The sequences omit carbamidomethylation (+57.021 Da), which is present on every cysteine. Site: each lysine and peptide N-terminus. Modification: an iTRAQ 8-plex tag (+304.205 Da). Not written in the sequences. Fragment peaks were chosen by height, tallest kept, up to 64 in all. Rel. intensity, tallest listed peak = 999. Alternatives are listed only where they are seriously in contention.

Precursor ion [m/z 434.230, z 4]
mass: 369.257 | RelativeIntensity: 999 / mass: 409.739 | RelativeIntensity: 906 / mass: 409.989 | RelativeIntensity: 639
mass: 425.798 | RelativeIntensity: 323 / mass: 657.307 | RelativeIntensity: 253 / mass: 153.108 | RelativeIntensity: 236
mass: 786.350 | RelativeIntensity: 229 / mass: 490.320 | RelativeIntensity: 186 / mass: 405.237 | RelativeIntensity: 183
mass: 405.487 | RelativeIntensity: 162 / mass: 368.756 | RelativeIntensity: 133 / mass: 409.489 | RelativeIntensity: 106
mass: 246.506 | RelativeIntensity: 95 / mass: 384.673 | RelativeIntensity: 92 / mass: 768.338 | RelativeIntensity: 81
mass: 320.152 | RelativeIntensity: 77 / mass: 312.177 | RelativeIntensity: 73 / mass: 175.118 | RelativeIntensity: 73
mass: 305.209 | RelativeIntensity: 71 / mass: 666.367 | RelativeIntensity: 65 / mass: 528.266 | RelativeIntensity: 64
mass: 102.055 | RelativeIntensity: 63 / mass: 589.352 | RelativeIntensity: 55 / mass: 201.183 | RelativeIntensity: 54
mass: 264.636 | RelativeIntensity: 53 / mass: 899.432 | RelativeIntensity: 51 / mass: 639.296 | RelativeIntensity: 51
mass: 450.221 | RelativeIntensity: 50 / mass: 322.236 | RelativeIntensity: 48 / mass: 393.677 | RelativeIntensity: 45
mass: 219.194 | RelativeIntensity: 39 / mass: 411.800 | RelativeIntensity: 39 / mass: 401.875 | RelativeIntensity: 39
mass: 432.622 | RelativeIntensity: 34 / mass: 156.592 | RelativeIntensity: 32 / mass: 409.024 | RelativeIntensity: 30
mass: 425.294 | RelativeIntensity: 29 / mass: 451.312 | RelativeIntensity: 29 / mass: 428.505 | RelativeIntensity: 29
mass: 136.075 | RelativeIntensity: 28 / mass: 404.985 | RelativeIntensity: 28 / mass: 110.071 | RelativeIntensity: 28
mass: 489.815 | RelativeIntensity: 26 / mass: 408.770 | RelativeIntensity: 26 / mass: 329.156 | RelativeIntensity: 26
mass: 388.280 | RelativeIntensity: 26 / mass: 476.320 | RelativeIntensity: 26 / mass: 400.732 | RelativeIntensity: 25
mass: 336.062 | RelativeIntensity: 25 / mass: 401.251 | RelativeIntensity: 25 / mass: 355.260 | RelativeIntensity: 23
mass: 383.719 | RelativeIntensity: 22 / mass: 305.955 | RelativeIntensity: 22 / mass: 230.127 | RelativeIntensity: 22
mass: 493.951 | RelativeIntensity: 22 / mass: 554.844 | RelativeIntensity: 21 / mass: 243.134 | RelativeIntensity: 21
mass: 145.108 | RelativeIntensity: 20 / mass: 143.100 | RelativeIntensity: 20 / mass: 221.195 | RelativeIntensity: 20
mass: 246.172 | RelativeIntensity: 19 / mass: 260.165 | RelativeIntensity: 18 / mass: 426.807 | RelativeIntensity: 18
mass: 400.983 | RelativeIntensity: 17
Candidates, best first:
* KLEES(ph)FHR | 90%
Mods: phosphorylation on S5 | Chemical formula: C60[13C]14H121N20[15N]2O23P | Source protein: RING-type domain-containing protein (PTTT1_LOCUS12535, A0A8J9T8Y3) | Protein positions: 10-17 | Organism: Phaeodactylum tricornutum | Measured neutral mass: 1732.891 Da
Fragment annotation: 175.118 -> y1+ +R; 312.177 -> y2+ +H; 156.592 -> y2++; 230.127 -> y3++ +F; 369.257 -> b1++ +K; 425.798 -> b2++ +L; 490.320 -> b3++ +E; 554.844 -> b4++ +E; 528.266 -> y4-H3PO4+; 264.636 -> y4-H3PO4++; 657.307 -> y5-H3PO4+; 329.156 -> y5-H3PO4++; 786.350 -> y6-H3PO4+; 393.677 -> y6-H3PO4++; 899.432 -> y7-H3PO4+; 450.221 -> y7-H3PO4++; 589.352 -> b5-H3PO4++; 409.739 -> precursor-H3PO4++++; 243.134 -> internal-LE; 102.055 -> immonium E; 110.071 -> immonium H; 305.209 -> cleaved tag; 409.989 -> precursor-H3PO4++++ 13C

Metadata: The biological source of the sample is Phaeodactylum tricornutum. Sample conditions: material: cells. Digestion: trypsin. Mass spectrometer: LTQ Orbitrap Velos.